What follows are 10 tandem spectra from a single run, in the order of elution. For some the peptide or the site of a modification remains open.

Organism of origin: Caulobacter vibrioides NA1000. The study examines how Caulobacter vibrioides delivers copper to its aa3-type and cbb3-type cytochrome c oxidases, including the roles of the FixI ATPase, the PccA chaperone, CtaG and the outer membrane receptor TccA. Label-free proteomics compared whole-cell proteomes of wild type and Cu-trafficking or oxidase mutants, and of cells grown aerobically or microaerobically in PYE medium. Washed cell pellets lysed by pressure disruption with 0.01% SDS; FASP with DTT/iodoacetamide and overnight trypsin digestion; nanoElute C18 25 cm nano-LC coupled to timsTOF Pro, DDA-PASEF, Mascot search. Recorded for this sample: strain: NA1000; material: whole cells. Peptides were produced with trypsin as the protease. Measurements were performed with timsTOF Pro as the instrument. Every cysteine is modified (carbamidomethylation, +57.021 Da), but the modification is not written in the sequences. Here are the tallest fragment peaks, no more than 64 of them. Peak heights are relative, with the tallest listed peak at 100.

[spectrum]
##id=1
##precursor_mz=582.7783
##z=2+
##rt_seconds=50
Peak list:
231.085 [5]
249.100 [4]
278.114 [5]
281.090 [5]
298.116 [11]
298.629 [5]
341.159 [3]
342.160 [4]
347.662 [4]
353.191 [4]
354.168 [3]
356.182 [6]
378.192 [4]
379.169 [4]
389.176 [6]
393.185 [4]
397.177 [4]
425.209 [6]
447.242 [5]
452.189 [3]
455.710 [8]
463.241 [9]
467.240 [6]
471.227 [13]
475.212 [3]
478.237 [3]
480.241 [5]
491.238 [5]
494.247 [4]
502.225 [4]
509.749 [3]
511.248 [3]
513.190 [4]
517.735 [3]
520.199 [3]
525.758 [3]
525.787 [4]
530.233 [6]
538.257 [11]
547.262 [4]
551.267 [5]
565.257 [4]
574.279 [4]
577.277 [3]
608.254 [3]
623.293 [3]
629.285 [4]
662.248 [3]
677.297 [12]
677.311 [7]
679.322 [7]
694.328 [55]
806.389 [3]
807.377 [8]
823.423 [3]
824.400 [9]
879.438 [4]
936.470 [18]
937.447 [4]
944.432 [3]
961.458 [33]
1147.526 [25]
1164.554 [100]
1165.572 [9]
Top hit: GGNGGKPQQHNA
Chance of being right: 99%
Elemental formula: C46H73N19O17; Precursor mass error: -1.0 ppm; Matched intensity: 56%; Bond coverage: 7 of 11; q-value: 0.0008; From protein: DUF4167 domain-containing protein (CCNA_00920, A0A0H3C6N5); Organism: Caulobacter vibrioides
Matched peaks: 341.159: y3 | 694.328: y6 | 347.662: y6(2+) | 879.438: y8 | 936.470: y9 | 525.758: y10(2+) | 471.227: b6 | 824.400: b9 | 961.458: b10 | 538.257: b11(2+) | 452.189: y4-17 | 677.297: y6-17 | 551.267: b7-17 | 679.322: b8-17 | 806.389: b9-18 | 807.377: b9-17 | 944.432: b10-17 | 1164.554: p | 491.238: internal PQQH

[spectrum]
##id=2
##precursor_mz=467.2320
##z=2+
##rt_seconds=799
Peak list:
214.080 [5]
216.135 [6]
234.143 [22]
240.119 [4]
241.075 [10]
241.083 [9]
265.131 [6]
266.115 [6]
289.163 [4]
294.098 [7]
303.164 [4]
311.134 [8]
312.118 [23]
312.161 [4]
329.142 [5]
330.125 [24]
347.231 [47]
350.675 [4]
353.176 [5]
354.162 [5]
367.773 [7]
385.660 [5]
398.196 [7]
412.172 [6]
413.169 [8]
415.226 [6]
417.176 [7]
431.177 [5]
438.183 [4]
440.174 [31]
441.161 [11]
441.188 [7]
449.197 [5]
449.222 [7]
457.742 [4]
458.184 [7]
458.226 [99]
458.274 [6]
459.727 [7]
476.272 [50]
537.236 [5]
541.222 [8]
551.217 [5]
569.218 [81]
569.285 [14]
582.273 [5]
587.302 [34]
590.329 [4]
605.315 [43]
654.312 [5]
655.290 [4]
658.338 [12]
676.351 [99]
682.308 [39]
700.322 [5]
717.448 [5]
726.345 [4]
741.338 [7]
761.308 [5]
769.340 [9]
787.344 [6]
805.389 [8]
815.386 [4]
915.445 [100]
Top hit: QQ[+0.9840]AEEISK
Chance of being right: 95%
Elemental formula: C38H64N10O17; Precursor mass error: +4.7 ppm; Matched intensity: 65%; Bond coverage: 7 of 7; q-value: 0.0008; From protein: Large ribosomal subunit protein bL12 (rplL, B8GZW2); Organism: Caulobacter vibrioides
Matched peaks: 234.143: y2 | 347.231: y3 | 476.272: y4 | 605.315: y5 | 303.164: y5(2+) | 676.351: y6 | 805.389: y7 | 329.142: b3 | 458.184: b4 | 700.322: b6 | 787.344: b7 | 216.135: y2-18 | 587.302: y5-18 | 658.338: y6-18 | 241.083: b2-17 | 311.134: b3-18 | 312.118: b3-17 | 440.174: b4-18 | 441.161: b4-17 | 569.218: b5-18 | 682.308: b6-18 | 769.340: b7-18 | 458.226: p-18(2+)

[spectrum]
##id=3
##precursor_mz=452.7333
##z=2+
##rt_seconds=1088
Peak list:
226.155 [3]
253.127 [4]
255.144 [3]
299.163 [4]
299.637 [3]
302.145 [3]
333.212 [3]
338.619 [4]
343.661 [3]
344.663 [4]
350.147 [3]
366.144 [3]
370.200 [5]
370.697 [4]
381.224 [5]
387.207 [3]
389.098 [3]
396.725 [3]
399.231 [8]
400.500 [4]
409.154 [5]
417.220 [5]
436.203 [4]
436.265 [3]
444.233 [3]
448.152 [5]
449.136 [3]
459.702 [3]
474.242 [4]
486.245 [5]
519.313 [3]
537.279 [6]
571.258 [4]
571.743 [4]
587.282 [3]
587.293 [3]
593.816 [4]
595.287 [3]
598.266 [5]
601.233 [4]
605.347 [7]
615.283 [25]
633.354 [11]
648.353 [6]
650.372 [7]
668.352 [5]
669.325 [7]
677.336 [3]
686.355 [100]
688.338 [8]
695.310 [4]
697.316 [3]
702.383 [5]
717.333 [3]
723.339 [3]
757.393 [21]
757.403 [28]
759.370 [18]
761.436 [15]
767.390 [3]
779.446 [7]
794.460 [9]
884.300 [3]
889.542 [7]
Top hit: FAVTS[-18.0106]QNR
Chance of being right: 85%
Competing matches: FAVT[-18.0106]SQNR, 5%
Elemental formula: C39H61N13O12; Precursor mass error: -4.7 ppm; Matched intensity: 33%; Bond coverage: 5 of 7; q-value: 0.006; From protein: Acetyl-CoA acetyltransferase (CCNA_00544, A0A0H3C5Q0); Organism: Caulobacter vibrioides
Matched peaks for the leading candidate: 417.220: y3 | 486.245: y4 | 587.293: y5 | 686.355: y6 | 757.393: y7 | 668.352: y6-18 | 669.325: y6-17 | 370.200: y7-18(2+)

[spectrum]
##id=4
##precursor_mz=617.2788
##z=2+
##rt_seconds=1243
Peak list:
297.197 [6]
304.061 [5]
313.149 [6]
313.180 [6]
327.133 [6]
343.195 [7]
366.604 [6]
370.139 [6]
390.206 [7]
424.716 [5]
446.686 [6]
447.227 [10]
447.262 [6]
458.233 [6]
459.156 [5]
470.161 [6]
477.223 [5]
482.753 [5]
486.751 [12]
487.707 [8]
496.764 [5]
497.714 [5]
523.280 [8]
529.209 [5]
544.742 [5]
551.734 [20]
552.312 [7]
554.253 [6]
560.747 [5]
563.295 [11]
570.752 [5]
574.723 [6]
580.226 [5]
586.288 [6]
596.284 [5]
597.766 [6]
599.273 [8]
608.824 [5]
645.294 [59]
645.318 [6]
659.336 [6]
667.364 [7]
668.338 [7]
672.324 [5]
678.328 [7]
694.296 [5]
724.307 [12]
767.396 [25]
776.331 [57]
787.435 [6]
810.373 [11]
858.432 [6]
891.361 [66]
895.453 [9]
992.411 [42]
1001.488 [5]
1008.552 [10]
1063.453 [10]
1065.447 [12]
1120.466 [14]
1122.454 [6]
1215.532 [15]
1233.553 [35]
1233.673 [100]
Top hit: LGATDMN[-17.0265]GTTNR
Chance of being right: 60%
Competing matches: LGATDMNGTTN[-17.0265]R, 15%
Matched peaks for the leading candidate: 390.206: y3 | 645.294: y6 | 776.331: y7 | 891.361: y8 | 992.411: y9 | 1063.453: y10 | 1120.466: y11 | 560.747: y11(2+) | 343.195: b4 | 458.233: b5 | 487.707: y9-18(2+) | 551.734: y11-18(2+) | 1233.553: p

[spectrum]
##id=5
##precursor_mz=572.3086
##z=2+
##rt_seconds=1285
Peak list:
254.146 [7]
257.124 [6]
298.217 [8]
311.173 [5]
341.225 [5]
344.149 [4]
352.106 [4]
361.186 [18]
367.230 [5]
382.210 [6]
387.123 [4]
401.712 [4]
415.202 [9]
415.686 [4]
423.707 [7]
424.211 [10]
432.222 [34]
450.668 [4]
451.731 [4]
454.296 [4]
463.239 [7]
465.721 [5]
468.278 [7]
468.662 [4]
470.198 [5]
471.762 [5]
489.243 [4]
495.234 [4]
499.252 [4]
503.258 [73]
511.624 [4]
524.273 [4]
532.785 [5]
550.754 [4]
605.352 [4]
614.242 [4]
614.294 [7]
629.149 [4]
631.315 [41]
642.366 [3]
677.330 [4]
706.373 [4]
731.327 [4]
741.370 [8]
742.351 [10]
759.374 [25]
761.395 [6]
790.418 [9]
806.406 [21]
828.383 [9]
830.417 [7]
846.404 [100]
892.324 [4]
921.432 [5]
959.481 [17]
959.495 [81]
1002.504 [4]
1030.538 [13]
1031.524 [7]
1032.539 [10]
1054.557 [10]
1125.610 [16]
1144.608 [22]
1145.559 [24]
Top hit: IALSQQAAEGR
Chance of being right: 99%
Elemental formula: C47H82N16O17; Precursor mass error: -1.5 ppm; Matched intensity: 58%; Bond coverage: 8 of 10; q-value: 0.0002; From protein: Metallophosphatase family protein (CCNA_00167, A0A0H3C3X6); Organism: Caulobacter vibrioides
Matched peaks: 361.186: y3 | 432.222: y4 | 503.258: y5 | 631.315: y6 | 759.374: y7 | 846.404: y8 | 423.707: y8(2+) | 959.495: y9 | 1030.538: y10 | 298.217: b3 | 614.294: y6-17 | 741.370: y7-18 | 742.351: y7-17 | 828.383: y8-18 | 367.230: b4-18 | 257.124: internal QQ

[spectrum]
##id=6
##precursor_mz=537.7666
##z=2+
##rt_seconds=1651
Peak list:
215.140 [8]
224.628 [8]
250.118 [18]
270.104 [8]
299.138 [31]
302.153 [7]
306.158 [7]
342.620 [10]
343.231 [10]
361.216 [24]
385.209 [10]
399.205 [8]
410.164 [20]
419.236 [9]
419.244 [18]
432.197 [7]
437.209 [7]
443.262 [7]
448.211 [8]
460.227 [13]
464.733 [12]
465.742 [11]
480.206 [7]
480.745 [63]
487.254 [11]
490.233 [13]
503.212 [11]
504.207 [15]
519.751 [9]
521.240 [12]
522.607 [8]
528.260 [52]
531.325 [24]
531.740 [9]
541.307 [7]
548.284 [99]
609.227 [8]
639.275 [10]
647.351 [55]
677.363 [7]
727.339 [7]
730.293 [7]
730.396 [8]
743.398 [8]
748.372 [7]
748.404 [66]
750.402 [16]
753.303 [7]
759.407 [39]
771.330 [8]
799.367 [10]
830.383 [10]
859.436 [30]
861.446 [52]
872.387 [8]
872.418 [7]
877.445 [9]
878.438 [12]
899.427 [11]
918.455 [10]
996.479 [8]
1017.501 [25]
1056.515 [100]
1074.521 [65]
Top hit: GGT[-18.0106]ETVELMR
Chance of being right: 80%
Competing matches: GGTE[-18.0106]TVELMR, 10%
From protein: UDP-glucose:undecaprenyl-phosphate glucose-1-phosphate transferase (pssY, Q9ABR0); Organism: Caulobacter vibrioides
Matched peaks for the leading candidate: 306.158: y2 | 419.244: y3 | 548.284: y4 | 647.351: y5 | 748.404: y6 | 877.445: y7 | 480.745: y8(2+) | 1017.501: y9 | 730.396: y6-18 | 859.436: y7-18 | 410.164: b5-18 | 1074.521: p

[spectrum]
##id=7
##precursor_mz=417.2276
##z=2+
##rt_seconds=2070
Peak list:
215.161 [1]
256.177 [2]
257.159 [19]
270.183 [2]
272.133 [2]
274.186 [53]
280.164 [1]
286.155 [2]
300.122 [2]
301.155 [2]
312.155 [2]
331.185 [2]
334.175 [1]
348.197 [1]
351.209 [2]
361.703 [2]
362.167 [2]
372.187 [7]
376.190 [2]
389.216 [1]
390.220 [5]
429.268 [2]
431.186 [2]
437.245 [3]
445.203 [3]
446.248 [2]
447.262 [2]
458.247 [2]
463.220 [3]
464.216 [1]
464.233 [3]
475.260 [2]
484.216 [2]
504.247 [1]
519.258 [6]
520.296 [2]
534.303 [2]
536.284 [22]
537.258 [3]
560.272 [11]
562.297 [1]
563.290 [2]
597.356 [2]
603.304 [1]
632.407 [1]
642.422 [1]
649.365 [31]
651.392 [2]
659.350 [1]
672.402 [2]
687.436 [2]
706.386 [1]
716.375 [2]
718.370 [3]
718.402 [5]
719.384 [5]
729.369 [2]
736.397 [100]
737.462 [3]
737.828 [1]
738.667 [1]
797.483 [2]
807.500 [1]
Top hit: PSLFDVR
Chance of being right: 99%
Elemental formula: C38H60N10O11; Precursor mass error: -4.4 ppm; Matched intensity: 75%; Bond coverage: 6 of 6; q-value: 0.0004; From protein: histidine kinase (CCNA_03143, A0A0H3CBI6); Organism: Caulobacter vibrioides
Matched peaks: 274.186: y2 | 389.216: y3 | 536.284: y4 | 649.365: y5 | 736.397: y6 | 560.272: b5 | 659.350: b6 | 256.177: y2-18 | 257.159: y2-17 | 372.187: y3-17 | 519.258: y4-17 | 718.402: y6-18 | 719.384: y6-17 | 280.164: b3-18 | 270.183: a3 | 376.190: internal LFD | 463.220: internal SLFD

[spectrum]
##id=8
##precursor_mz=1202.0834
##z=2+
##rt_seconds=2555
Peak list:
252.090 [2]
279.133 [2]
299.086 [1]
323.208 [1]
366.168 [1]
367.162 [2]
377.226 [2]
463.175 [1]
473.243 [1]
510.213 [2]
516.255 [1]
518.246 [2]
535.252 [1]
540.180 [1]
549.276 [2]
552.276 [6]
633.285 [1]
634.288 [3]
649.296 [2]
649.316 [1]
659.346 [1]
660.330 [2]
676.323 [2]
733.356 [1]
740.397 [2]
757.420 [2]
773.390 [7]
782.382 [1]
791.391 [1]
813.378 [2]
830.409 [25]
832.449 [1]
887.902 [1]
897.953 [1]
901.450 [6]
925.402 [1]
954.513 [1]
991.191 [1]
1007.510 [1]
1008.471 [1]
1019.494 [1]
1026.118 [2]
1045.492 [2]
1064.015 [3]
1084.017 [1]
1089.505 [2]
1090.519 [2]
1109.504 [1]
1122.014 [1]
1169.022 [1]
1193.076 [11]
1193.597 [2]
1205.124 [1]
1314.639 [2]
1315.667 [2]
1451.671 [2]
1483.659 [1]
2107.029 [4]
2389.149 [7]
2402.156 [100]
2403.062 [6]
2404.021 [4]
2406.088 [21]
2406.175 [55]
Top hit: QGFGHIVNVASGFGMAPGPVNSPY
Chance of being right: 90%
Elemental formula: C109H159N29O31S; Precursor mass error: +1.9 ppm; Matched intensity: 22%; Bond coverage: 9 of 23; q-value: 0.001; From protein: D-xylose 1-dehydrogenase (CCNA_03279, A0A0H3CBY5); Organism: Caulobacter vibrioides
Matched peaks: 279.133: y2 | 366.168: y3 | 676.323: y6 | 733.356: y7 | 830.409: y8 | 901.450: y9 | 1089.505: y11 | 1451.671: y15 | 1007.510: y20(2+) | 1314.639: b13 | 1019.494: b21(2+) | 463.175: y4-17 | 813.378: y8-17 | 510.213: b5-17 | 649.316: b13-17(2+) | 2107.029: b22-18 | 1193.076: p-18(2+) | 1193.597: p-17(2+) | 552.276: internal PGPVNS

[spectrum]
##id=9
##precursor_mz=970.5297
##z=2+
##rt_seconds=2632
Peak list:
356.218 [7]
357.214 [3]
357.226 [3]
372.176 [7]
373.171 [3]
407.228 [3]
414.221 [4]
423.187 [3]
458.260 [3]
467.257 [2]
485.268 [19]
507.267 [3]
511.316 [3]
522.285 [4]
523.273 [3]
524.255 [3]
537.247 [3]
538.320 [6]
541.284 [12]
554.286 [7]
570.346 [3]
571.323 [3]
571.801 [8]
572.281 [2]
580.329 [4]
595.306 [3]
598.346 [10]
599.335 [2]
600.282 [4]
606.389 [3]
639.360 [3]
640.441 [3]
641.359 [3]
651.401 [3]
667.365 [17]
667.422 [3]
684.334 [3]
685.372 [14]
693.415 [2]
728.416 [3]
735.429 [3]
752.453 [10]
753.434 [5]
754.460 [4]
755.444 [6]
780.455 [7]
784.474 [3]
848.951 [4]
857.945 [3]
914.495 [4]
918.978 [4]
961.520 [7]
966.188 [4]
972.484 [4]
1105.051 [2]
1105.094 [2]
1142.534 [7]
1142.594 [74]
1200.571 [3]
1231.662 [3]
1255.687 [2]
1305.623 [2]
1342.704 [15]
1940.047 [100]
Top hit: LLEELSLPYEIVQHTR
Chance of being right: 99%
Elemental formula: C88H142N22O27; Precursor mass error: +1.7 ppm; Matched intensity: 64%; Bond coverage: 7 of 15; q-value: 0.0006; From protein: glutathione transferase (CCNA_03185, A0A0H3CBN5); Organism: Caulobacter vibrioides
Matched peaks: 541.284: y4 | 753.434: y6 | 523.273: y8(2+) | 1142.594: y9 | 571.801: y9(2+) | 1255.687: y10 | 1342.704: y11 | 356.218: b3 | 598.346: b5 | 685.372: b6 | 524.255: y4-17 | 735.429: y6-18 | 467.257: b4-18 | 580.329: b5-18 | 667.365: b6-18 | 780.455: b7-18 | 570.346: a5 | 961.520: p-18(2+) | 1940.047: p | 372.176: internal LEE

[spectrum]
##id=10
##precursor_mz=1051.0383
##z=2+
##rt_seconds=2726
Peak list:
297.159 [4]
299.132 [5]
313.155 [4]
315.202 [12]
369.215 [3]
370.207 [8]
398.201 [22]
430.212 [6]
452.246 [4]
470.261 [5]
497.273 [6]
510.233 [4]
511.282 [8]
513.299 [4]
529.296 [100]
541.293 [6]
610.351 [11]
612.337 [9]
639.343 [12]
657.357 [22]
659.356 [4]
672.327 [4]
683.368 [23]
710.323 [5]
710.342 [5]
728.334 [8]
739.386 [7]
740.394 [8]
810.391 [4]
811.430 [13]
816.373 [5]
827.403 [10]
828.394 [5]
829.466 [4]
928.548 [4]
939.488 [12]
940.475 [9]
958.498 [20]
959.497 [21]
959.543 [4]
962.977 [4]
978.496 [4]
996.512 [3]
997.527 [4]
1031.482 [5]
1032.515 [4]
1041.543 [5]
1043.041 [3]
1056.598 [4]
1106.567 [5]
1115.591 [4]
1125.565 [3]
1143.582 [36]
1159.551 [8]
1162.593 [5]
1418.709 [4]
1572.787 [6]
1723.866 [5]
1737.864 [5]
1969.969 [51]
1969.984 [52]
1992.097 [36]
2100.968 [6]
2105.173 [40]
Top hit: GPITTAAAGAQGFPGFQPSNVL
Chance of being right: 99%
Elemental formula: C95H145N25O29; Precursor mass error: -0.9 ppm; Matched intensity: 56%; Bond coverage: 13 of 21; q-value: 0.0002; From protein: TonB-dependent outer membrane receptor (CCNA_01738, A0A0H3C848); Organism: Caulobacter vibrioides
Matched peaks: 529.296: y5 | 657.357: y6 | 958.498: y9 | 1162.593: y11 | 1418.709: y14 | 369.215: b4 | 470.261: b5 | 541.293: b6 | 612.337: b7 | 683.368: b8 | 740.394: b9 | 811.430: b10 | 939.488: b11 | 996.512: b12 | 1143.582: b13 | 1572.787: b17 | 1969.984: b21 | 511.282: y5-18 | 639.343: y6-18 | 452.246: b5-18 | 978.496: b12-18 | 1125.565: b13-18 | 1115.591: a13 | 398.201: internal PSNV | 430.212: internal QGFP | 959.497: y9 isotope